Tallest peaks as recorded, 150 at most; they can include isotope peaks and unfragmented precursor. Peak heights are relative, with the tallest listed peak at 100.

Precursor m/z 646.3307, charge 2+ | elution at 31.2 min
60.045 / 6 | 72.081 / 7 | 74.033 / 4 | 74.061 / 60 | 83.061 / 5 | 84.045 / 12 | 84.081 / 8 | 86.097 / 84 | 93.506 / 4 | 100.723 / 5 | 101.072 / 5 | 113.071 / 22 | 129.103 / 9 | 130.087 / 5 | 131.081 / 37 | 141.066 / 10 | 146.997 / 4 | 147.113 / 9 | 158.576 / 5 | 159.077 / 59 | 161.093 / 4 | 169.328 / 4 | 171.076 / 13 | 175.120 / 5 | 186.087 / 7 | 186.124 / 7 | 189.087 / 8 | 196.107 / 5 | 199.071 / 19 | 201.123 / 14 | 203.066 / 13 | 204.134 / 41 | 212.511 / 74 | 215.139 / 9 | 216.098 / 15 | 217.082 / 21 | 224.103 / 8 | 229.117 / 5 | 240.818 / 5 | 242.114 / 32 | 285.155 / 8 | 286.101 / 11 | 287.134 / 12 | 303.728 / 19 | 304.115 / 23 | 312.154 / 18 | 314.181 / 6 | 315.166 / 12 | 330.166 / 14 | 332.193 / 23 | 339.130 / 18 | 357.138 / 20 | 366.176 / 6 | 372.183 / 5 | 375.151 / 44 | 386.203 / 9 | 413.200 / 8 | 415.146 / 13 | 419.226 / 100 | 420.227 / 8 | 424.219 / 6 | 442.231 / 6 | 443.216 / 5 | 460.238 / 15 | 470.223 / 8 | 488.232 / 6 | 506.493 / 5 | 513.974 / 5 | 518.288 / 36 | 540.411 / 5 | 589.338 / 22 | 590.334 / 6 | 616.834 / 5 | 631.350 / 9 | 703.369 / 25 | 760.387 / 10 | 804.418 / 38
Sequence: ASTDITNAVSQGK [very strong]
Modified residues: none
Molecular formula: C52H90N16O22
Theoretical neutral mass: 1290.6416 Da
Error: +4.1 ppm
Share of listed intensity explained: 75%
From protein: Exopolysaccharide export protein/domain GumC/Wzc1 (GumC) (R53137_KAKDMLNK_00104, A0ABN9YNG7)
Observed mass: 1290.647 Da
Order not fixed by the main ion series: A1-S2, T3-D4, N7-A8
Annotated peaks: immonium S (60.045); immonium V (72.081); immonium T (74.061); immonium Q-17 (84.045); immonium K-17 (84.081); immonium L/I (86.097); immonium Q (101.072); y1-18 (129.103); y1-17 (130.087); a2 (131.081); b2-18 (141.066); y1 (147.113); b2 (159.077); internal-ST-28 (161.093); internal-ST-18 (171.076); internal-NA (186.087); y2-18 (186.124); internal-ST (189.087); internal-TD-18 (199.071); internal-DI-28 (201.123); y2 (204.134); internal-IT (215.139); internal-TN (216.098); internal-TD (217.082); internal-DI (229.117); b3-18 (242.114); internal-NAV (285.155); internal-STD-18 (286.101); internal-TNA (287.134); internal-STD (304.115); internal-TDI-18 (312.154); y3-18 (314.181); y3-17 (315.166); internal-TDI (330.166); y3 (332.193); b4-18 (357.138); b4 (375.151); internal-TNAV (386.203); y4 (419.226); y4 isotope (420.227); a5 (460.238); b5-18 (470.223); b5 (488.232); y5 (518.288); y7 (703.369); y8 (804.418)

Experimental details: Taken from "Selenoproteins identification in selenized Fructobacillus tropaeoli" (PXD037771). The sample comes from Fructobacillus tropaeoli. Sample conditions: strain: CRL 2034; material: cell-free extract; medium: MRSf; time: 24 h growth; extract: size-exclusion chromatography selenium peak fraction, trypsin digest. Proteins were subjected to digestion with trypsin. Tandem mass spectra were obtained on Q Exactive HF by means of HCD fragmentation.